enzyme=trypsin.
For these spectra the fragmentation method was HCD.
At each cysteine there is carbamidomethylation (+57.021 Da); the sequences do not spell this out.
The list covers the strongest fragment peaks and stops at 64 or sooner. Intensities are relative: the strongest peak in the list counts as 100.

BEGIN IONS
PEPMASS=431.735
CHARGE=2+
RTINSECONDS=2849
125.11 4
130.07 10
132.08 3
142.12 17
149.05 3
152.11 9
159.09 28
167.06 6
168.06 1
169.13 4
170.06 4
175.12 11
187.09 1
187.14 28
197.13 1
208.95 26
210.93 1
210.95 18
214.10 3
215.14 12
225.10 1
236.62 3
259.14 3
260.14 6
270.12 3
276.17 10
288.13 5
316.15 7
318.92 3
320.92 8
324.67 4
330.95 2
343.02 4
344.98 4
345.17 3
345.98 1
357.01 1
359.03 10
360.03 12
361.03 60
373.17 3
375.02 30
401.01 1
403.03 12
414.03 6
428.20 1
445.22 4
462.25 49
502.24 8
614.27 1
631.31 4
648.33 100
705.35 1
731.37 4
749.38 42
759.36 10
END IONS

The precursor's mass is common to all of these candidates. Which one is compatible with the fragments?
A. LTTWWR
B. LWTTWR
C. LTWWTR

Answer: C

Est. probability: 99%
Fragment ions:
immonium W 159.09
y1 175.12
a2 187.14
b2-H2O 197.13
b2 215.14
y2-NH3 259.14
int. TW-CO 260.14
int. TW-H2O 270.12
y2 276.17
int. TW 288.13
y4-NH3²⁺ 316.15
y4²⁺ 324.67
int. WW-CO 345.17
int. WW 373.17
y3-NH3 445.22
y3 462.25
y4-NH3 631.31
y4 648.33
y5-H2O 731.37
y5 749.38